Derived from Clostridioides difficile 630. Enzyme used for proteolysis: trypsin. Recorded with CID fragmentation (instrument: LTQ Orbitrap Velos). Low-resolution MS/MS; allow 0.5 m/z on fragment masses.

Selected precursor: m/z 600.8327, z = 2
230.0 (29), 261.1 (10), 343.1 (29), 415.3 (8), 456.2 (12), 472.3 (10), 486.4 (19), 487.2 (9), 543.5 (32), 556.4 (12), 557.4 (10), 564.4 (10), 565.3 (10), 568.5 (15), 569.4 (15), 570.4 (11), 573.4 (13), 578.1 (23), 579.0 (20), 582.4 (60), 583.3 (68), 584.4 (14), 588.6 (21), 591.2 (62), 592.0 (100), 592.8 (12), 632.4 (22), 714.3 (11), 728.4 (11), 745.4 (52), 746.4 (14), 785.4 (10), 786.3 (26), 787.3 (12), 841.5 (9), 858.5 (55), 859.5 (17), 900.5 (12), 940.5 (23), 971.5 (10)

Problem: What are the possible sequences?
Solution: DNIILNKENK
Conf.: very high

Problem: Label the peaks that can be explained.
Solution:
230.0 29 b2
261.1 10 y2
343.1 29 b3
415.3 8 unknown
456.2 12 b4
472.3 10 unknown
486.4 19 y8++
487.2 9 unknown
543.5 32 y9++
556.4 12 unknown
557.4 10 unknown
564.4 10 unknown
565.3 10 unknown
568.5 15 unknown
569.4 15 b5
570.4 11 unknown
573.4 13 unknown
578.1 23 unknown
579.0 20 unknown
582.4 60 unknown
583.3 68 unknown
584.4 14 unknown
588.6 21 unknown
591.2 62 unknown
592.0 100 prec-H2O++
592.8 12 unknown
632.4 22 y5
714.3 11 unknown
728.4 11 y6-NH3
745.4 52 y6
746.4 14 y6 isotope
785.4 10 unknown
786.3 26 unknown
787.3 12 unknown
841.5 9 y7-NH3
858.5 55 y7
859.5 17 y7 isotope
900.5 12 unknown
940.5 23 b8
971.5 10 y8

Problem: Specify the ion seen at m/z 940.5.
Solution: mz=940.5; ion=b8; description=the first 8 residues (DNIILNKE), charge 1+